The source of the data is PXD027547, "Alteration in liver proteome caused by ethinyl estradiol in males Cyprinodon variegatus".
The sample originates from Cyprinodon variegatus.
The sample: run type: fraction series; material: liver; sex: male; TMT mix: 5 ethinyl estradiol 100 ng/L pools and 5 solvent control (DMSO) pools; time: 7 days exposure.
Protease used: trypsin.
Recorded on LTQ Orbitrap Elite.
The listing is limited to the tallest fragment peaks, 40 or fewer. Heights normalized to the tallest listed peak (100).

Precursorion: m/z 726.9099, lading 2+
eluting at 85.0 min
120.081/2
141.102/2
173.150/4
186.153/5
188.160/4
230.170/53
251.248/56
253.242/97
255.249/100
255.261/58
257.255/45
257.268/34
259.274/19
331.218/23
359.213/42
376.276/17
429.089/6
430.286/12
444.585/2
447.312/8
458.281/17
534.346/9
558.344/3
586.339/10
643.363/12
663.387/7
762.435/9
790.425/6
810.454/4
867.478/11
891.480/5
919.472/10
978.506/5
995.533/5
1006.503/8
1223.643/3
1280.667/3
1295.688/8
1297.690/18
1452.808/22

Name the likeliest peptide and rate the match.
[+229.1629]-EVQGFESAK[+229.1629] - high

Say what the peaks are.
cleaved tag at 230.170; b1 at 359.213; a1 at 331.218; precursor at 1452.808; b2 at 458.281; y1 at 376.276; a2 at 430.286; b4 at 643.363; y6 at 867.478; b3 at 586.339; b6 at 919.472; a5 at 762.435; y3 at 534.346; b7 at 1006.503; y2 at 447.312; y4 at 663.387; b5 at 790.425; y7 at 995.533; y7-17 at 978.506; a6 at 891.480; y5 at 810.454; a3 at 558.344; immonium F at 120.081

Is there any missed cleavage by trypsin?
It has none.